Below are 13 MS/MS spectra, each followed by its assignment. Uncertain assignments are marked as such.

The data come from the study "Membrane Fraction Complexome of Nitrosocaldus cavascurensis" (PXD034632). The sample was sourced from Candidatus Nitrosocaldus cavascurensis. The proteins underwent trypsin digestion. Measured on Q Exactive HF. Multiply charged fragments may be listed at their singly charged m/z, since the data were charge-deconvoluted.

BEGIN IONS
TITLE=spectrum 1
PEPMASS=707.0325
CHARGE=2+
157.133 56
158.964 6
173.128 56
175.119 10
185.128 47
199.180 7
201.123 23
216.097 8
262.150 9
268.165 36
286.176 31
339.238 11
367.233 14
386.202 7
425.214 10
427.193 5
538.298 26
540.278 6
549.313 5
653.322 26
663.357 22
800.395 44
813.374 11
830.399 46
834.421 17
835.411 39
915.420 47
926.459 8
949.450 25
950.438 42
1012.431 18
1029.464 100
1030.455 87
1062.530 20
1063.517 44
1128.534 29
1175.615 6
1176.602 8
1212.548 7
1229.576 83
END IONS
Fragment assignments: no assignments
Top hit: not identified

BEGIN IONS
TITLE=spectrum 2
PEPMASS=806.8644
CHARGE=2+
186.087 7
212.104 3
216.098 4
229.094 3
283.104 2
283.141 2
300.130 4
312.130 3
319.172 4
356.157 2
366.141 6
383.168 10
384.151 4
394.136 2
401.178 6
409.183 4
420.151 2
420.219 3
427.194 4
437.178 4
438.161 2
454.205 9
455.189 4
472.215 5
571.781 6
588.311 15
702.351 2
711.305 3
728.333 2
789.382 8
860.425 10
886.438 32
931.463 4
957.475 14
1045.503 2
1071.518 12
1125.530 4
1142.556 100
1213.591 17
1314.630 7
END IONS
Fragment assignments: no assignments
Top hit: unknown

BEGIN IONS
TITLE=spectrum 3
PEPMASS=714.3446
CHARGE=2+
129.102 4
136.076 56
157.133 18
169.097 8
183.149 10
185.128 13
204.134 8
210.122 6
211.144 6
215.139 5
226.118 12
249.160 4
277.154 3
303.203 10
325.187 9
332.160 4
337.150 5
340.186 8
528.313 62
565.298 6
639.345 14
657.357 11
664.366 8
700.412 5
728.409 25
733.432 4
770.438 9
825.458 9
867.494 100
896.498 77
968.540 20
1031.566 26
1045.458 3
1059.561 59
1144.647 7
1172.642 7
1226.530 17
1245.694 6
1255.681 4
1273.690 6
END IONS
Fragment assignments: no assignments
Top hit: none found

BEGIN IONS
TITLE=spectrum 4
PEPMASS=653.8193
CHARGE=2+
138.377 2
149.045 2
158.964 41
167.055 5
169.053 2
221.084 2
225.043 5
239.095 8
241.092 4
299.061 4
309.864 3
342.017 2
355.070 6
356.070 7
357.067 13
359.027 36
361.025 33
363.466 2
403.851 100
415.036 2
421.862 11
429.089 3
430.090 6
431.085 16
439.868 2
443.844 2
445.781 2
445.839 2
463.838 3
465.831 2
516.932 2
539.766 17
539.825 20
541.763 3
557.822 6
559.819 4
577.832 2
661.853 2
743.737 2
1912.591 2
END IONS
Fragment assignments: no assignments
Top hit: unknown

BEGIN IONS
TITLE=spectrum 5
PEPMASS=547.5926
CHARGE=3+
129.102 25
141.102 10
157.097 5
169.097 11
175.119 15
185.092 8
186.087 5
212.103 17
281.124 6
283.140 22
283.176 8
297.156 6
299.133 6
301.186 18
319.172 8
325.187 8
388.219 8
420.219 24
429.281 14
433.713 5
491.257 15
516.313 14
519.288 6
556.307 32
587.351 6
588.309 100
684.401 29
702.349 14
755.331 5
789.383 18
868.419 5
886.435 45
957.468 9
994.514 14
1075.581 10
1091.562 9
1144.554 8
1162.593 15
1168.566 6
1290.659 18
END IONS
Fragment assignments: no assignments
Top hit: unassigned

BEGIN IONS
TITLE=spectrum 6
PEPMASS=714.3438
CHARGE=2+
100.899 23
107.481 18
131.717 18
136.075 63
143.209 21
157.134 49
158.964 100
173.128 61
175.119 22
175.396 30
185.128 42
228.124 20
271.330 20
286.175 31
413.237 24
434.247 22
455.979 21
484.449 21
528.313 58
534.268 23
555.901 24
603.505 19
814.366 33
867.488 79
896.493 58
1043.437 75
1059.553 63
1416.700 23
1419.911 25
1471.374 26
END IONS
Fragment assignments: no assignments
Top hit: no reliable match

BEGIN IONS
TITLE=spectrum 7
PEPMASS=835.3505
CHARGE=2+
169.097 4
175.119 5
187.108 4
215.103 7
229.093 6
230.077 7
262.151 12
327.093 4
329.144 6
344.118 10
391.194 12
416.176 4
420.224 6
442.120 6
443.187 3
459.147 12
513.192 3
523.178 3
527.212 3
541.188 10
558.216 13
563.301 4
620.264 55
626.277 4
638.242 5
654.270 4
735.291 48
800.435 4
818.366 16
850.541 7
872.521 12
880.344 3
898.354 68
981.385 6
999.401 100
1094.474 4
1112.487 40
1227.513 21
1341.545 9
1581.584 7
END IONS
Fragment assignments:
175.12 y1
187.11 a2
215.10 b2
229.09 internal-NN
230.08 internal-DN
262.15 y2
329.14 b3
344.12 internal-DNN
391.19 y3
443.19 b4
459.15 internal-DNND
541.19 b5-NH3
558.22 b5
620.26 y6
654.27 b6-NH3
735.29 y7
880.34 y8-H2O
898.35 y8
981.39 y9-H2O
999.40 y9
1094.47 y10-H2O
1112.49 y10
1227.51 y11
1341.55 y12
Top hit: VDNNDLTYDGGDESR (0.99)

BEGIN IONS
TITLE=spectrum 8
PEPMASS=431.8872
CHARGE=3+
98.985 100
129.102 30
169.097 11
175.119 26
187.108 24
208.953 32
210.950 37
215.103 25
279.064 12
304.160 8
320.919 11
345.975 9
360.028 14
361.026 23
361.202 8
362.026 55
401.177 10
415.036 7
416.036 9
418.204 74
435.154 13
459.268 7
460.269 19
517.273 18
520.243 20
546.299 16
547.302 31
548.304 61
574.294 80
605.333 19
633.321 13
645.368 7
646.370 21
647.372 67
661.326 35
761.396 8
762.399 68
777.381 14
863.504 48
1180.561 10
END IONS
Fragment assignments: no assignments
Top hit: unassigned

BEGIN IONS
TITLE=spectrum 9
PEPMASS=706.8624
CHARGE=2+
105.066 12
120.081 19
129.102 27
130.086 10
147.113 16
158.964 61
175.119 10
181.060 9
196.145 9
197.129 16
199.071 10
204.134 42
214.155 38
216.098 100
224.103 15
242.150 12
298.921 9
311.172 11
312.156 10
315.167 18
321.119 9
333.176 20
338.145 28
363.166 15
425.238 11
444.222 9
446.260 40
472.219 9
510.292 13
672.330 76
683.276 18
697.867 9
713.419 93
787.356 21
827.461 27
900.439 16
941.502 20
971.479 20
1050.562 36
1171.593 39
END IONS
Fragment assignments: no assignments
Top hit: no peptide assigned

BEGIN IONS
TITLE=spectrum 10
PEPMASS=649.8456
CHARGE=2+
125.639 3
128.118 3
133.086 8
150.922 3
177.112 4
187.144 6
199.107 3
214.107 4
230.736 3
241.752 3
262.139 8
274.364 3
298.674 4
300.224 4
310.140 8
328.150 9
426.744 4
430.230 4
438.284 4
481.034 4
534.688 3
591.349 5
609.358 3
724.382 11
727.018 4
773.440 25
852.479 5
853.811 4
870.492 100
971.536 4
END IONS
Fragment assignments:
724.38 b5
Top hit: QYRYIALSER (0.55)

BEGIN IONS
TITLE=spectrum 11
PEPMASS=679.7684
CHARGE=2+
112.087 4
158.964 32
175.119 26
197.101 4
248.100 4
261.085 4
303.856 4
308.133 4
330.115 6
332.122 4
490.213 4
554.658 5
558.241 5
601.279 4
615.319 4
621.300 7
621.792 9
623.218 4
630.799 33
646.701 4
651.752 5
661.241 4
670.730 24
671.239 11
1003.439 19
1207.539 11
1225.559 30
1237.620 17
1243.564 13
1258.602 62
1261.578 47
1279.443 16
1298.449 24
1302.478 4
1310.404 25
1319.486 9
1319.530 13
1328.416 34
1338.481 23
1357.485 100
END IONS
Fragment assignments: no assignments
Top hit: unknown

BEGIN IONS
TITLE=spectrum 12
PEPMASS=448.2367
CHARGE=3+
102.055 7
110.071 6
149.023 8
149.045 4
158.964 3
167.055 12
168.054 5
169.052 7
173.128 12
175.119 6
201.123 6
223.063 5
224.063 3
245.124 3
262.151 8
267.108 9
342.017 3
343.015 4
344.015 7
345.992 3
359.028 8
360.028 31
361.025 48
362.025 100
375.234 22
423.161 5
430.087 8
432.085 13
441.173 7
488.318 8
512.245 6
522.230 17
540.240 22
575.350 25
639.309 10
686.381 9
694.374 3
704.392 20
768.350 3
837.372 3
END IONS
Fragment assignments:
102.06 imm. E
110.07 imm. H
175.12 y1
245.12 y2-NH3
262.15 y2
267.11 b2
375.23 y3
423.16 b4-H2O
441.17 b4
488.32 y4
512.25 a5
522.23 b5-H2O
540.24 b5
575.35 y5
639.31 b6
686.38 y6-H2O
704.39 y6
768.35 b7
837.37 b8-H2O
Top hit: HESSVVESILSR (0.99)

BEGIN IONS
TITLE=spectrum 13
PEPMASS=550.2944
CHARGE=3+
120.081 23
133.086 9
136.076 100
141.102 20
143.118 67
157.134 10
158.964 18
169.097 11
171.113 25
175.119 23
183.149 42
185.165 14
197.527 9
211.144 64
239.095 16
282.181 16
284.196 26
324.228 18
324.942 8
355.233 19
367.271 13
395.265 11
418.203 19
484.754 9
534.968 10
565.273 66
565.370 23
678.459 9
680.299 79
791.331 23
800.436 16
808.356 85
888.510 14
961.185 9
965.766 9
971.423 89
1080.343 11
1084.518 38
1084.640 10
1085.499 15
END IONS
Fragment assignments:
120.08 imm. F
136.08 imm. Y
141.10 internal-AP-CO
143.12 a2
169.10 internal-AP
171.11 b2
175.12 y1
183.15 internal-PL-CO
211.14 internal-PL
282.18 internal-IAP
284.20 b3
324.23 internal-PLL
355.23 b4
395.27 internal-LIAP
418.20 y3
565.27 y4
565.37 b6
678.46 b7
680.30 y5
791.33 y6-NH3
808.36 y6
971.42 y7
Top hit: GLIAPLLYQDFNER (0.99)